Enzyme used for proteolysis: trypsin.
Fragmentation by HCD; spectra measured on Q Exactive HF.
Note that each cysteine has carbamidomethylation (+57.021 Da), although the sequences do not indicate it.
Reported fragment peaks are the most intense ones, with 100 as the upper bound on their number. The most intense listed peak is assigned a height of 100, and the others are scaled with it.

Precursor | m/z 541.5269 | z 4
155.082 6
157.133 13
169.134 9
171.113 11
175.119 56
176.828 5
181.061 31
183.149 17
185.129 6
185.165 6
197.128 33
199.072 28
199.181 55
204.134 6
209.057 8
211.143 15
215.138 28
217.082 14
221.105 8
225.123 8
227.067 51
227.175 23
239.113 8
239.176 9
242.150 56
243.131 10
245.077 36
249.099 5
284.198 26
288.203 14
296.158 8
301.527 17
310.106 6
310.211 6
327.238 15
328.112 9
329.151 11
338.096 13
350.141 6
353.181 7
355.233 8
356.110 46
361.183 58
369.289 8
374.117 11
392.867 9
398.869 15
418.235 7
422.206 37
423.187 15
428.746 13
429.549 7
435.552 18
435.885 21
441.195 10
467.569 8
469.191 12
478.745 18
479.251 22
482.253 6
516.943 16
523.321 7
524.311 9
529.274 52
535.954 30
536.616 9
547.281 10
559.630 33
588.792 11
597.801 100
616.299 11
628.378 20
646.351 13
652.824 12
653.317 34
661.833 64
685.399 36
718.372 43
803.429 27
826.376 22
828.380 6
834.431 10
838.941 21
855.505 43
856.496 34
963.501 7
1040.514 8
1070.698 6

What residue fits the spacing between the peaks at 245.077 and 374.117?
A difference of 129.040 is observed; it matches glutamate (E), residue mass 129.043.

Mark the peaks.
157.133 -> int. LA-CO; 171.113 -> int. GL; 175.119 -> y1; 183.149 -> int. IP-CO; 185.129 -> int. LA; 197.128 -> int. TI-H2O; 199.181 -> int. LL-CO; 211.143 -> int. IP; 215.138 -> int. TI; 217.082 -> a2; 221.105 -> int. HT-H2O; 225.123 -> int. EL-H2O; 227.067 -> b2-H2O; 227.175 -> int. LL; 239.113 -> int. HT; 242.150 -> int. LQ; 243.131 -> int. EL; 245.077 -> b2; 284.198 -> int. GLL; 353.181 -> y9^3; 355.233 -> int. LLQ; 356.110 -> b3-H2O; 361.183 -> y3; 374.117 -> b3; 398.869 -> y10^3; 422.206 -> y7^2; 469.191 -> b4-H2O; 478.745 -> y8^2; 479.251 -> y12^3; 516.943 -> y13^3; 529.274 -> y9^2; 535.954 -> y14^3; 559.630 -> y15^3; 588.792 -> y10-H2O^2; 597.801 -> y10^2; 652.824 -> y11-H2O^2; 653.317 -> y11-NH3^2; 661.833 -> y11^2; 718.372 -> y12^2; 803.429 -> y14^2; 826.376 -> y7-NH3; 838.941 -> y15^2; 1040.514 -> y9-NH3

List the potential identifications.
EDELAGLLQHTIPNRDGER - firm

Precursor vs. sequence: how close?
The calculated m/z comes out at 541.5252, for an error of +3.2 ppm.